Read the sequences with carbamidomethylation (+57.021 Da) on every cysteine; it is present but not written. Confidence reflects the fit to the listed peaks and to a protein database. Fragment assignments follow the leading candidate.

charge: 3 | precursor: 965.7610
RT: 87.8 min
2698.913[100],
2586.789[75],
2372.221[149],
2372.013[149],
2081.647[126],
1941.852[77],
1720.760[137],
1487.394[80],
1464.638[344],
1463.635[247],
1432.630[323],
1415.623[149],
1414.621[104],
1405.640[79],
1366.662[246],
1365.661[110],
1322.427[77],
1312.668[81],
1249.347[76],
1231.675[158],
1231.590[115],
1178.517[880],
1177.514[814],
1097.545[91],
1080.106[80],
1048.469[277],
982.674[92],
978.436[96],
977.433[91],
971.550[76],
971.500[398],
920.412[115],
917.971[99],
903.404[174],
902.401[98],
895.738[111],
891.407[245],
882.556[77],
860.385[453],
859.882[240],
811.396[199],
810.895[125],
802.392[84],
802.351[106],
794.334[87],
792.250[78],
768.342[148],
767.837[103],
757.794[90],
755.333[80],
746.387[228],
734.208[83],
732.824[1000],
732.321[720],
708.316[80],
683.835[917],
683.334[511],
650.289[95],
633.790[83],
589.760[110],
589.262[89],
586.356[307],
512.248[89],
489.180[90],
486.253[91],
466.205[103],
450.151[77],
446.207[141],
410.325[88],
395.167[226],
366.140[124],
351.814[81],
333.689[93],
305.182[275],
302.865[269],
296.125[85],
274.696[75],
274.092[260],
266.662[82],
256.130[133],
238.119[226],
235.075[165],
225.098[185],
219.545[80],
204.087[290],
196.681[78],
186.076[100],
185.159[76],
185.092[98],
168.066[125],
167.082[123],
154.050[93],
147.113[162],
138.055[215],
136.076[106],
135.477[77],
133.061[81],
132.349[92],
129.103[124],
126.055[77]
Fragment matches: y1 +K = 147.113, y3 +GT = 305.182, y6 +PAL = 586.356, y7 +C = 746.387, y10 +PGA = 971.500, y10(2+) = 486.253, y16 = 1463.635, y16(2+) = 732.321, y17(2+) +A = 767.837, y19(2+) +PS = 859.882, b2 +SH = 225.098, b5 +SIS = 512.248, b9 = 920.412, b10 +G = 977.433, b11 +A = 1048.469, b12 +E = 1177.514, b12(2+) = 589.262, b15 +PSA = 1432.630, y1-H2O = 129.103, y12-H3PO4 = 1097.545, y16-H3PO4 = 1365.661, y16-H3PO4(2+) = 683.334, y18-H2O(2+) = 802.351, y19-H3PO4(2+) = 810.895, b8-H2O = 755.333, b9-H2O = 902.401, b15-H2O = 1414.621, PSA-H2O internal = 238.119, PSA internal = 256.130, b12(2+) iso1 = 589.760, y16(2+) iso1 = 732.824, y17(2+) iso1 = 768.342, y19-H3PO4(2+) iso1 = 811.396, y19(2+) iso1 = 860.385, b10 iso1 = 978.436, b12 iso1 = 1178.517, b15-H2O iso1 = 1415.623, y16 iso1 = 1464.638
First choice: SHSISSSSFGAEPSAPGGGGS[Phospho]PGACPALGTK
Conf.: 0.90
PTMs: phosphorylation on S21 | Elemental formula: C117H184N35O47PS | Monoisotopic mass: 2894.2542 Da | Mass error: +2.4 ppm | Matched intensity: 55% | Bonds covered: 13 of 30 | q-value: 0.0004 | From protein: Reticulon-3 (RTN3, O95197) | Location: 10-40 | Taxon: Homo sapiens | Cleavage: one end was not made by the enzyme | Order not shown by the fragments: S1-H2, S3-S5, S6-F9, P13-S14, P16-S21, P22-A24, P26-L28, G29-T30

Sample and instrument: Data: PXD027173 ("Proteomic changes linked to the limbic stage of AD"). The sample analysed here came from Homo sapiens. Conditions of this sample: material: brain tissue, entorhinal cortex; clinical group: Alzheimer's disease (Braak stage III-IV); extract: Fe(III)-IMAC phosphopeptide enrichment. Proteins were cut into peptides with trypsin. The spectra come from Q Exactive HF, and fragmentation was by HCD.